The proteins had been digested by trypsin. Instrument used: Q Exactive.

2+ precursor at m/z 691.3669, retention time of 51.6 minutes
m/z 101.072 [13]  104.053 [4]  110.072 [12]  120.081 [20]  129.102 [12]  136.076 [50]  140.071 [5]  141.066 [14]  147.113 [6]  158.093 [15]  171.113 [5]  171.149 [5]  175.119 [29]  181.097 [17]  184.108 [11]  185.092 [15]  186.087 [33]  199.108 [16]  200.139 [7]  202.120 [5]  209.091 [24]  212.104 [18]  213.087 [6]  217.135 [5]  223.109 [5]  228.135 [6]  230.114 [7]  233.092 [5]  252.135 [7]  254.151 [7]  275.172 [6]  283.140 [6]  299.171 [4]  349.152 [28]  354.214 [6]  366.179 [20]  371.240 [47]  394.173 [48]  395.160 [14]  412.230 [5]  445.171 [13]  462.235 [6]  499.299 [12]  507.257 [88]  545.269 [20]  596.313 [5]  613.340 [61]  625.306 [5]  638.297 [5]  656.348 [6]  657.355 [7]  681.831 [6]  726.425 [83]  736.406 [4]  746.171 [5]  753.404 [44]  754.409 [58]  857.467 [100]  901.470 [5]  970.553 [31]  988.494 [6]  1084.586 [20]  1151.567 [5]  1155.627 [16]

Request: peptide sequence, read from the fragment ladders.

The 2+ precursor at m/z 691.3669 corresponds to a neutral mass of 1380.719 Da.

Here is the y series, read from the C-terminus and starting from water plus a proton (19.018):
y1 175.119: +156.101 = R
y3 371.240: +196.121 = possibly P + V (order not shown)
y4 499.299: +128.059 = Q
y5 613.340: +114.041 = N
y6 726.425: +113.085 = L/I
y7 857.467: +131.042 = M
y8 970.553: +113.086 = L/I
y9 1084.586: +114.033 = N
y10 1155.627: +71.041 = A
Final y -> MH+: 226.10 = possibly E + P (order not shown)

So far the sequence reads <gap 226.10>ANLMLNQ<gap 196.121>R, with masses in place of the unread parts. Any L could be I.

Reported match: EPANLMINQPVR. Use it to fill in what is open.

EP accounts for the 226.10 gap (calc. 226.095).
PV accounts for the 196.121 gap (calc. 196.121).
The whole peptide comes to 1380.718 Da, against 1380.719 measured.

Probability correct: 0.99
Explained peaks:
Imm-Q 101.072
Imm-M 104.053
y1-17 158.093
y1 175.119
int AN 186.087
a2 199.108
int NL-28 200.139
b2-18 209.091
int NL 228.135
int PAN 283.140
int ANL 299.171
y3-17 354.214
y3 371.240
b4-18 394.173
b4-17 395.160
y4 499.299
b5-18 507.257
y5-17 596.313
y5 613.340
b6-18 638.297
y6 726.425
y7 857.467
y8 970.553
y9 1084.586
y10 1155.627
Probable co-eluting peptide: QTYSFPPFHGAK [z=2] - y1 147.113, b2 230.114, y3 275.172, y4 412.230, y6 656.348, y7 753.404